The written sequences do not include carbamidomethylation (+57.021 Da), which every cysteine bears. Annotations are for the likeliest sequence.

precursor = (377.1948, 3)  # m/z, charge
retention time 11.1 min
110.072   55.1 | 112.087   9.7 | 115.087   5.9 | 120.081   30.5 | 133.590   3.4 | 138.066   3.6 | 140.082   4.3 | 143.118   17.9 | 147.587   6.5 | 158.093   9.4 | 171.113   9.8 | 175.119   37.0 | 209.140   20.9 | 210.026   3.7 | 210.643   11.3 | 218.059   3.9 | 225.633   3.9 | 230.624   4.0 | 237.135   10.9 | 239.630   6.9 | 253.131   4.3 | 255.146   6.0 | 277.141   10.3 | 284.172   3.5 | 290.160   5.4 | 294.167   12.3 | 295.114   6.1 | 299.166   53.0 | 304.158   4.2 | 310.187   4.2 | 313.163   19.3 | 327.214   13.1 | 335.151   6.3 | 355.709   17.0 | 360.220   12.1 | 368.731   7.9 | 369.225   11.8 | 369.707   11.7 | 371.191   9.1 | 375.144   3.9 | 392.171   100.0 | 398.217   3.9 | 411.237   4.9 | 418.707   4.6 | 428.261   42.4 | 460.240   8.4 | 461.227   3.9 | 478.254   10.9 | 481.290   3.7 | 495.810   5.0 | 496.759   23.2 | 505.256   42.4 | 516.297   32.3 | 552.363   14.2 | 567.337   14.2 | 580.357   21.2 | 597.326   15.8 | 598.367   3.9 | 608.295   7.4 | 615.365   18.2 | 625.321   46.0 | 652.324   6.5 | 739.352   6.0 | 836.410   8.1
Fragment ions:
110.072	imm. H
112.087	imm. R-NH3
120.081	imm. F
143.118	internal LG-CO
147.587	b2^2+
158.093	y1-NH3
171.113	internal LG
175.119	y1
218.059	internal GC
230.624	b4-H2O^2+
239.630	b4^2+
253.131	y4^2+
277.141	b2-NH3
294.167	b2
304.158	b5-H2O^2+
313.163	b5^2+
335.151	y2
369.707	b6^2+
371.191	precursor-H2O^3+
375.144	y3-NH3
392.171	y3
398.217	b7^2+
418.707	y7^2+
460.240	b4-H2O
461.227	b4-NH3
478.254	b4
496.759	y8^2+
505.256	y4
597.326	a5
608.295	b5-NH3
625.321	b5
652.324	y5
739.352	y6
836.410	y7
Peptide: HRPSFLGCR (99%)
Modified residues: only the fixed ones; Molecular formula: C48H76N18O12S; Monoisotopic mass: 1128.5611 Da; Error: +1.3 ppm; Intensity explained: 60%; Backbone bonds with an ion: 8 of 8; Protein: E3 ubiquitin-protein ligase Topors (TOPORS, Q9NS56); Protein positions: 42-50; Precursor neutral mass: 1128.563 Da

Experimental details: Organism(s): Homo sapiens. Recorded for this sample: strain: U2OS; material: cells; method: Q Exactive HF; fraction: F6. The protease here was trypsin. MS/MS fragmentation: HCD.